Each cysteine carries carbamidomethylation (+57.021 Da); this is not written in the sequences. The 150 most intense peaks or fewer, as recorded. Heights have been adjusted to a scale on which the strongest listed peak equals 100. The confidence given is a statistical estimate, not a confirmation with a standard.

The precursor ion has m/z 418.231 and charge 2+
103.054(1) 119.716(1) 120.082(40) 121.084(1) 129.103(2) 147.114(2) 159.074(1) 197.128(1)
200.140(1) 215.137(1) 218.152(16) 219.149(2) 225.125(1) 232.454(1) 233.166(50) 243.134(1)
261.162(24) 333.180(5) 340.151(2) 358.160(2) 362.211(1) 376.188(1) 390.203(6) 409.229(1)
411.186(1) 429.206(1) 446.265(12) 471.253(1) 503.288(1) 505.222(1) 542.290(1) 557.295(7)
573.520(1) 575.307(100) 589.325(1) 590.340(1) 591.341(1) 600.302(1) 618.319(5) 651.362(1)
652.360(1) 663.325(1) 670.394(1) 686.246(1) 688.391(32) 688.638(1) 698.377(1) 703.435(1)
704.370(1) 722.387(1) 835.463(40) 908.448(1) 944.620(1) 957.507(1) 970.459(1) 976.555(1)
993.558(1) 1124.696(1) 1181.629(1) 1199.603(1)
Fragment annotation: 147.114 is y1; 218.152 is y2; 333.180 is y3; 446.265 is y4; 575.307 is y5; 688.391 is y6; 261.162 is b2; 390.203 is b3; 503.288 is b4; 618.319 is b5; 129.103 is y1-H2O; 200.140 is y2-H2O; 557.295 is y5-H2O; 600.302 is b5-H2O; 233.166 is a2; 362.211 is a3; 409.229 is p-H2O²⁺; 835.463 is p; 225.125 is LE-H2O internal; 243.134 is LE internal; 120.082 is imm(F); 121.084 is imm(F) iso1
Ranking:
1) FLEIDAK	99%
PTMs: none
Elemental formula: C39H62N8O12
Explained intensity: 94%
Cleavages seen: 6 of 6
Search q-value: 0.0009
Residues whose order the peaks leave open: none

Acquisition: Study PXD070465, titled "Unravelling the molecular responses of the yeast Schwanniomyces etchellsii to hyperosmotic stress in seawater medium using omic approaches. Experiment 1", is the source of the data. The sample: organism: Schwanniomyces etchellsii; strain: CECT 11406; material: yeast cells. The enzyme used for digestion was trypsin. Acquired on TripleTOF 6600+.